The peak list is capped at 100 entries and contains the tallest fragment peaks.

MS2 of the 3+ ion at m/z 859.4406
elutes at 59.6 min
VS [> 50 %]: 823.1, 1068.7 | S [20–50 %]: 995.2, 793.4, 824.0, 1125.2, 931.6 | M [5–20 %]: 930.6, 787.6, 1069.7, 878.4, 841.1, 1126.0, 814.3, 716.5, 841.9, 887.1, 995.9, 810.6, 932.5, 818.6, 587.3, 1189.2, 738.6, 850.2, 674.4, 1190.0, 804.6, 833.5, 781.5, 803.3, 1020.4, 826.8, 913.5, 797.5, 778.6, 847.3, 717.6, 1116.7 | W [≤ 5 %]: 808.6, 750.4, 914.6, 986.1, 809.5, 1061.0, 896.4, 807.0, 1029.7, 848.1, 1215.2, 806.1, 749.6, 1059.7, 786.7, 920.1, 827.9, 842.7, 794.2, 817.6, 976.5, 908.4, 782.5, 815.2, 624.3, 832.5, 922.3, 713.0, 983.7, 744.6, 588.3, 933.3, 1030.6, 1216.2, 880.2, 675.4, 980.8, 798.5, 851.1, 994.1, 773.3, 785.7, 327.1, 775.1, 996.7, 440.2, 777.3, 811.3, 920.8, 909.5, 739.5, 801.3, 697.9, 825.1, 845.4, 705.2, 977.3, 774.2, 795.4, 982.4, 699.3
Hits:
* VVQIFESQPSLHNNSSALSQYVK selected as M+1 - fairly confident
Modifications: none
Elemental formula: C114H179N31O37
Explained intensity: 44%
Bonds covered: 10 of 22
Order not shown by the fragments: P9-S15, A17-L18, S19-K23
Matched peaks: 587.3: b5, 588.3: b5 isotope, 624.3: y5, 716.5: b6, 717.6: b6 isotope, 793.4: y21+++, 808.6: y7, 823.1: y15++, 841.1: b15++, 887.1: y16++, 930.6: y17++, 931.6: b8, 932.5: b8 isotope, 995.2: y18++, 1068.7: y19++, 1125.2: y20++

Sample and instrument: Protease: trypsin. Fragmentation was done with CID. MS2 resolution: low (0.5 m/z tolerance).